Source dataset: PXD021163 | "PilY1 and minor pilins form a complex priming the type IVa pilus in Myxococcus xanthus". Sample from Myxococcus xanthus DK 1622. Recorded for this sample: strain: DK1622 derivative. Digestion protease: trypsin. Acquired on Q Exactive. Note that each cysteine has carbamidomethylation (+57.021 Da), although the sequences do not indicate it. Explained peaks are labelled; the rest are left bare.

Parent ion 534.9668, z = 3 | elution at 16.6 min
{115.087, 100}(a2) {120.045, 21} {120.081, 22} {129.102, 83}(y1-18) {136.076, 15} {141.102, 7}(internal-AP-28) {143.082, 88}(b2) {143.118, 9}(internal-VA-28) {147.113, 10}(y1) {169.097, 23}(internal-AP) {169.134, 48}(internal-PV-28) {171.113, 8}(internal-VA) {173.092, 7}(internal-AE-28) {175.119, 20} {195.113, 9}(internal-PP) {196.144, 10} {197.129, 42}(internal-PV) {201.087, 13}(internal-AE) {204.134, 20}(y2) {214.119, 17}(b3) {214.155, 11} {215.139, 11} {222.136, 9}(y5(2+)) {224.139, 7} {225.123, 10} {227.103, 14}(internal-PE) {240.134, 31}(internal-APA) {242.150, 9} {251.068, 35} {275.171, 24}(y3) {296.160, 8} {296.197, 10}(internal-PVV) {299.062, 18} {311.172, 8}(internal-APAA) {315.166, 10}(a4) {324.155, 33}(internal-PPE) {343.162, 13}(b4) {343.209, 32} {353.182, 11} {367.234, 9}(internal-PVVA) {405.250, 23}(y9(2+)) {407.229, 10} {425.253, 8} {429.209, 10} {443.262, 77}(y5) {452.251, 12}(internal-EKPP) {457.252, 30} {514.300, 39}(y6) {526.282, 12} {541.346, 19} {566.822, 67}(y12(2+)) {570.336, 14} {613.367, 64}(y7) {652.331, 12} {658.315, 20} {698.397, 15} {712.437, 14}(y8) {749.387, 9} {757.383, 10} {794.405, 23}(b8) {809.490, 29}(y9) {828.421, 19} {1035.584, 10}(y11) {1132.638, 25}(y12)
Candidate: AAAEKPPEPVVAPAAGK [0.99]
Formula: C72H119N19O22
Calculated mass: 1601.8777 Da
Intensity explained: 71%
Backbone bonds with an ion: 13 of 16
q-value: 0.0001
Taxon: Myxococcus xanthus
Precursor neutral mass: 1601.879 Da